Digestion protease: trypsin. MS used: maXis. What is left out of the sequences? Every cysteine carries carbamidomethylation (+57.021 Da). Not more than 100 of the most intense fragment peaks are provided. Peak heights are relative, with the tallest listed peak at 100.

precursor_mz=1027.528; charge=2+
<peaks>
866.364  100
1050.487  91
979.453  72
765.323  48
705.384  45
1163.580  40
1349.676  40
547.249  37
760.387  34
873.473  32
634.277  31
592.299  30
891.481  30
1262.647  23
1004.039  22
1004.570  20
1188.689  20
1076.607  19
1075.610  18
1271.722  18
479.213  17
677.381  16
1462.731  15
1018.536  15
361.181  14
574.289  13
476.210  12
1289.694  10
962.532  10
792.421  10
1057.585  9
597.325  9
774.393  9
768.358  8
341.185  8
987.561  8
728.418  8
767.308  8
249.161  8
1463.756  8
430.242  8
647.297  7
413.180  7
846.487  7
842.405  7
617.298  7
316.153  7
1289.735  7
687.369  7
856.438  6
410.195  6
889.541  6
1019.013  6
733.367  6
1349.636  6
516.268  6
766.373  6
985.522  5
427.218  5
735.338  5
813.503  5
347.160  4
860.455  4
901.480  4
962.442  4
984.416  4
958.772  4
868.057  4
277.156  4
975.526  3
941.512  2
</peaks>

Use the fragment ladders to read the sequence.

The precursor at m/z 1027.528 with charge 2+ has a neutral mass of 2053.041 Da.

The y series goes from the C-terminus, and its starting value is water plus a proton (19.018):
y 361.181: +342.163 = tentatively R + W, order unknown
y 476.210: +115.029 = D
y 547.249: +71.039 = A
y 634.277: +87.028 = S
y 765.323: +131.046 = M
y 866.364: +101.041 = T
y 979.453: +113.089 = L/I
y 1050.487: +71.034 = A
y 1163.580: +113.093 = L/I
y 1262.647: +99.067 = V
y 1349.676: +87.029 = S
Step from the final y ion to the whole peptide (MH+): 704.37 = an unassigned stretch

The b ladder begins at 1.007 (a proton) and is read from the N-terminus:
b2 277.156: +276.149 = tentatively L/I + Y, order unknown
b4 479.213: +202.057 = tentatively D + S, order unknown
b5 592.299: +113.086 = L/I
b6 705.384: +113.085 = L/I
b7 792.421: +87.037 = S
b8 891.481: +99.060 = V
b9 1004.570: +113.089 = L/I
b10 1075.610: +71.040 = A
b11 1188.689: +113.079 = L/I
b12 1289.735: +101.046 = T

These singly charged ions give only part of the sequence: [276.149 Da][202.057 Da]LLSVLALTMSAD[342.163 Da]. Mass does not tell L from I, so L stands for either.

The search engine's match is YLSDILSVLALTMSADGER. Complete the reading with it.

276.149: YL, 276.147 by calculation
202.057: SD, 202.059 by calculation
342.163: GER, 342.165 by calculation
Total: 2053.040 Da calculated, 2053.041 Da from the precursor.

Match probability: 99%
Matched peaks:
866.364,y8
1050.487,y10
979.453,y9
765.323,y7
705.384,b6
1163.580,y11
1349.676,y13
547.249,y5
873.473,b8-18
634.277,y6
592.299,b5
891.481,b8
1262.647,y12
1004.570,b9
1188.689,b11
1076.607,b10 isotope
1075.610,b10
1271.722,b12-18
479.213,b4
1018.536,parent-18^2
361.181,y3
574.289,b5-18
476.210,y4
792.421,b7
1057.585,b10-18
774.393,b7-18
249.161,a2
316.153,int. LSD
1289.735,b12
687.369,b6-18
1019.013,parent-17^2
962.442,y9-17
277.156,b2